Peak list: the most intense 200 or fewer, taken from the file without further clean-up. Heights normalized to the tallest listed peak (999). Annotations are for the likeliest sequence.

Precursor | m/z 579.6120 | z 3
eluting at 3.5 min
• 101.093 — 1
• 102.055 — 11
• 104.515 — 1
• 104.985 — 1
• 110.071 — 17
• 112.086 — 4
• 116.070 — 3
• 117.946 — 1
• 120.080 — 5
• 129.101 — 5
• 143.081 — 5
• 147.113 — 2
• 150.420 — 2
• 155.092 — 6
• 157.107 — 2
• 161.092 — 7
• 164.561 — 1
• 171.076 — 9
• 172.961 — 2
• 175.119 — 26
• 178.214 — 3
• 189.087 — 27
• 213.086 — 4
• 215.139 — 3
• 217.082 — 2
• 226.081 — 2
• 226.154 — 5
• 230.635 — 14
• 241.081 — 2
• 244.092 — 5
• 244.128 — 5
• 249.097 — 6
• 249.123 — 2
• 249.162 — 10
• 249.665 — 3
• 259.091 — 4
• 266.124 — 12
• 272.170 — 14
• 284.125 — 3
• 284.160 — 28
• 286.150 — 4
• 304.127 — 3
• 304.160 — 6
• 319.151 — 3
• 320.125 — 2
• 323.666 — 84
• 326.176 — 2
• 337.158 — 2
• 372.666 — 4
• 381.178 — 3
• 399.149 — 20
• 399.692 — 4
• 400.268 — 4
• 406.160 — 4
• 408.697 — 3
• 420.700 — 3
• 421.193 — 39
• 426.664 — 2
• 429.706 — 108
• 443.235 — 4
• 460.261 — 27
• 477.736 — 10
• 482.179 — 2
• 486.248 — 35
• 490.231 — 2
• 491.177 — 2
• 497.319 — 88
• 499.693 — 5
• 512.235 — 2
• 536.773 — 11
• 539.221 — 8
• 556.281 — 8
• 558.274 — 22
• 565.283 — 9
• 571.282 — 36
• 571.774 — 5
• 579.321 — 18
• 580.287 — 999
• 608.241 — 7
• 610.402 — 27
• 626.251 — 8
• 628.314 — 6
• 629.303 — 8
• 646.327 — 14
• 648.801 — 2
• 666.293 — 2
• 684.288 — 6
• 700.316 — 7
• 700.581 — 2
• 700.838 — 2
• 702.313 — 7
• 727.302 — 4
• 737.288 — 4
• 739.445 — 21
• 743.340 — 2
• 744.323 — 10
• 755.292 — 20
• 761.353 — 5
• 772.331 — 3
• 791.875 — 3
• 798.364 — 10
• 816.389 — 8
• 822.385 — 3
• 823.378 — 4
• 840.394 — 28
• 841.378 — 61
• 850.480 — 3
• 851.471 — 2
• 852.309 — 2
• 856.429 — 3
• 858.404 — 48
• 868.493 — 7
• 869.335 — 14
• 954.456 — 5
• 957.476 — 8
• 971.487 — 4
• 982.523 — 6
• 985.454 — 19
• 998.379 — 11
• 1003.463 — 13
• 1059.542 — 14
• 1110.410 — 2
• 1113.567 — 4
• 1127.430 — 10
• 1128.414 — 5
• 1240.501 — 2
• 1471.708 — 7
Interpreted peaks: 175.119 is y1, 272.170 is y2, 400.268 is y3, 497.319 is y4, 249.162 is y4²⁺, 610.402 is y5, 739.445 is y6, 868.493 is y7, 982.523 is y8, 556.281 is y9²⁺, 700.838 is y12²⁺, 1471.708 is y13, 266.124 is b2, 337.158 is b3, 539.221 is b5, 626.251 is b6, 755.292 is b7, 869.335 is b8, 998.379 is b9, 499.693 is b9²⁺, 1127.430 is b10, 1240.501 is b11, 157.107 is y1-H2O, 850.480 is y7-H2O, 851.471 is y7-NH3, 648.801 is y11-NH3²⁺, 791.875 is y14-NH3²⁺, 249.097 is b2-NH3, 319.151 is b3-H2O, 608.241 is b6-H2O, 737.288 is b7-H2O, 852.309 is b8-NH3, 426.664 is b8-NH3²⁺, 491.177 is b9-NH3²⁺, 1110.410 is b10-NH3, 727.302 is a7, 102.055 is imm(E), 110.071 is imm(H), 112.086 is imm(R-NH3), 249.665 is y4²⁺ M+1
Putative peptide: HQASDSENEELPKPR 99%
Mods: none
Mass error: +0.9 ppm
Share of listed intensity explained: 17%
Precursor neutral mass: 1735.814 Da

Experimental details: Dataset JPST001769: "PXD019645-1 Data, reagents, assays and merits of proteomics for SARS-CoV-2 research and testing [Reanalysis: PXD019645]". Digestion was done with trypsin. MS/MS acquired on Orbitrap Fusion Lumos.